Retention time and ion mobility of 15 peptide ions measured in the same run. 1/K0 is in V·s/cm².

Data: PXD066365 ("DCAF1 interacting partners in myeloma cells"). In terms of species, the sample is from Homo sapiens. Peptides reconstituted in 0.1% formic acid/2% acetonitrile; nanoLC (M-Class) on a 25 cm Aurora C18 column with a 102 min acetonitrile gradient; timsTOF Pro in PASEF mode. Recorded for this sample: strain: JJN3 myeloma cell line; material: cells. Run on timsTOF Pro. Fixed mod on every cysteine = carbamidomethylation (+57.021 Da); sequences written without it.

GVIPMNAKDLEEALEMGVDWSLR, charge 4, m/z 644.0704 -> 1/K0 0.907, RT 114.0 min
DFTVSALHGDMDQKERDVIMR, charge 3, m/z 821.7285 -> 1/K0 0.991, RT 75.8 min
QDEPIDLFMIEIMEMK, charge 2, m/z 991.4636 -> 1/K0 1.165, RT 117.8 min
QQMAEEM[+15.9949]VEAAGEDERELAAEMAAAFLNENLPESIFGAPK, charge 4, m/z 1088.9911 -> 1/K0 1.233, RT 118.1 min
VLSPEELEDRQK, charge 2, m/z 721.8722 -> 1/K0 1.000, RT 48.8 min
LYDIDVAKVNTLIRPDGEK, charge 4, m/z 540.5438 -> 1/K0 0.871, RT 85.0 min
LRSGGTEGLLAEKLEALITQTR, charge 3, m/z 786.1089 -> 1/K0 0.924, RT 100.0 min
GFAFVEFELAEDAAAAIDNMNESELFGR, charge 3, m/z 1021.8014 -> 1/K0 1.078, RT 118.9 min
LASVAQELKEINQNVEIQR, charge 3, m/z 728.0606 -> 1/K0 0.945, RT 88.5 min
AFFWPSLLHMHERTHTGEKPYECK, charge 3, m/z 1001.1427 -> 1/K0 1.020, RT 114.8 min
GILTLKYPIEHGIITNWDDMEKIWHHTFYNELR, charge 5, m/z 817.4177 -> 1/K0 1.003, RT 108.8 min
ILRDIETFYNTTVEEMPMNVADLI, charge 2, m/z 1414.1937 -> 1/K0 1.385, RT 116.1 min
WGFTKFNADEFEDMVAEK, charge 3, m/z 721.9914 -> 1/K0 0.854, RT 98.7 min
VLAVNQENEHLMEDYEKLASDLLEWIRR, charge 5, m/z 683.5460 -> 1/K0 0.894, RT 115.9 min
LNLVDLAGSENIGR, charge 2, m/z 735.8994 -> 1/K0 0.975, RT 88.9 min